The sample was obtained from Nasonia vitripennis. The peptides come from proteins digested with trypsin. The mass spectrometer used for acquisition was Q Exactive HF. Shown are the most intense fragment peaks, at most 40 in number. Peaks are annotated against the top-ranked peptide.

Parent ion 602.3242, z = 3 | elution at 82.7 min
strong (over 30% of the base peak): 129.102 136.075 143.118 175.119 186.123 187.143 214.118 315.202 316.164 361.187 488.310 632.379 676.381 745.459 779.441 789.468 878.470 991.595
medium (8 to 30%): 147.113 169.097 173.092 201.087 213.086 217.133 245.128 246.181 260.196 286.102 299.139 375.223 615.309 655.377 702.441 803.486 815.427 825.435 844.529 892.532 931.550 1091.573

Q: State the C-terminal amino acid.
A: K, lysine.

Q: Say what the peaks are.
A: 129.102 (y1-H2O), 147.113 (y1), 173.092 (a2), 201.087 (b2), 246.181 (y2), 316.164 (internal PFA), 375.223 (y3), 488.310 (y4), 615.309 (b6), 702.441 (y6), 803.486 (y7), 931.550 (y9), 1091.573 (y10)

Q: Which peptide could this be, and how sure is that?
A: EAVPFAVC(cam)GATTLLEVK, 99%